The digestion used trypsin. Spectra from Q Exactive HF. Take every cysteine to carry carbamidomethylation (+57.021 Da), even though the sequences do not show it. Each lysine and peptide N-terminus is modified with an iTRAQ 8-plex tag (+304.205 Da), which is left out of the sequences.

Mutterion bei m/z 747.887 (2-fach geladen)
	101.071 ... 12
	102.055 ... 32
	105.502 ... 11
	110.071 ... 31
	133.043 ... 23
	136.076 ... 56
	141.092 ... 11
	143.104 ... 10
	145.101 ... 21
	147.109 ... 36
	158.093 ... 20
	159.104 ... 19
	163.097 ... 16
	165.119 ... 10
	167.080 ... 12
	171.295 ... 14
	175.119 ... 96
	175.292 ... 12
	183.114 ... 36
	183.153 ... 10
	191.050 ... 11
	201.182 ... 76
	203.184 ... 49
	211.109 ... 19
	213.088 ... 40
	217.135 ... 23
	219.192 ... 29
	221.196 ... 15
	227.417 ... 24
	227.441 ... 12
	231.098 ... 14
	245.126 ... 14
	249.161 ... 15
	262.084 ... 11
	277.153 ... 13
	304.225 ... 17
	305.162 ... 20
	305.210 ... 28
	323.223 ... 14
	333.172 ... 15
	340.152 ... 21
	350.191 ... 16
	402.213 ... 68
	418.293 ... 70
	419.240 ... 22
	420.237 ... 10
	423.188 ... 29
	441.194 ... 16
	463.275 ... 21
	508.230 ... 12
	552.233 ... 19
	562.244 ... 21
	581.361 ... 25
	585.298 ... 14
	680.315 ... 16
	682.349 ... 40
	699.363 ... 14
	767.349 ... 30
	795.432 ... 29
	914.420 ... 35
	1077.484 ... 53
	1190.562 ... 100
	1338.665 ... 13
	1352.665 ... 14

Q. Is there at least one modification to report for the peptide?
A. No, none.

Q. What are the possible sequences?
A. LYFSTCPFR
Assignment confidence: 0.99

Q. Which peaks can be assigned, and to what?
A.
- 133.043: immonium C(cam)
- 136.076: immonium Y
- 158.093: y1-NH3
- 175.119: y1
- 305.162: y2-NH3
- 305.210: tag ion
- 402.213: y3-NH3
- 418.293: b1
- 419.240: y3
- 562.244: y4-NH3
- 581.361: b2
- 680.315: y5
- 767.349: y6
- 914.420: y7
- 1077.484: y8

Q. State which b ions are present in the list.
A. b1 and b2.

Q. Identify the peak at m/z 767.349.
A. m/z 767.349 = y6; the last 6 residues (STCPFR), charge 1+.

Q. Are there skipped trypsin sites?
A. Zero missed sites.

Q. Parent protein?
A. Nuclear pore complex protein Nup155 (NUP155, A0A452EYE3), residues 368 to 376 (shared; other genes: 1).